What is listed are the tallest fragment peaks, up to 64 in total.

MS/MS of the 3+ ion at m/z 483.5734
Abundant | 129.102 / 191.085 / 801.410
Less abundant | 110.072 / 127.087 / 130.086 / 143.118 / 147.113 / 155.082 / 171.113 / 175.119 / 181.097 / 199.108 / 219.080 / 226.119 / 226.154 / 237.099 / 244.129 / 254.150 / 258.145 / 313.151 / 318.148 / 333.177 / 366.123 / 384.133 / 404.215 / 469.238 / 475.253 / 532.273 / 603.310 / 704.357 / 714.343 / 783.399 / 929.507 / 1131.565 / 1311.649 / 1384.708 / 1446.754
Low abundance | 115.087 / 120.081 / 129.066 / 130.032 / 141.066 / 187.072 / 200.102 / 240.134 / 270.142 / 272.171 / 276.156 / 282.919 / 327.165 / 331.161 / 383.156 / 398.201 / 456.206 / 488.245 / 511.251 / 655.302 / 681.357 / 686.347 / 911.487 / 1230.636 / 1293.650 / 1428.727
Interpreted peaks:
y1 +K	147.113
y2 +E	276.156
y3 +G	333.177
y4 +A	404.215
y5 +A	475.253
y6 +G	532.273
y7 +A	603.310
y8 +T	704.357
y9 +P	801.410
y10 +K	929.507
y12 +SD	1131.565
y13 +V	1230.636
b2 +M[Oxidation]A	219.080
b3 +V	318.148
y1-18	129.102
y1-17	130.086
y2-18	258.145
y8-18	686.347
y9-18	783.399
y10-18	911.487
b2-64	155.082
b3-64	254.150
b5-64	456.206
b7-64	681.357
a2	191.085
int(AG)	129.066
int(AV-28)	143.118
int(AV)	171.113
int(PT-18)	181.097
int(GE)	187.072
int(PT)	199.108
int(AGA)	200.102
int(KP)	226.154
int(DK)	244.129
int(SDK-18)	313.151
int(PTAG)	327.165
int(SDK)	331.161
int(PTAGA)	398.201
int(PTAGAA)	469.238
Plausible peptides:
1. M[Oxidation]AVSDKPTAGAAGEK: 0.99
PTMs: oxidation on M1; Precursor error: +0.5 ppm; Bond coverage: 12 of 14; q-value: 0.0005; From protein: LOW QUALITY PROTEIN: uncharacterized protein LOC126911843 (LOC126911843, A0A9R0F2H8); Residues: 2033-2047; Organism: Spodoptera frugiperda; Measured neutral mass: 1447.698 Da

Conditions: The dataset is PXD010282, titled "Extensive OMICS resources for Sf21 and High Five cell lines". Organisms in this study: Spodoptera frugiperda and Trichoplusia ni. Protease: trypsin. Fragments with a clear isotope pattern were recalculated as singly charged ions.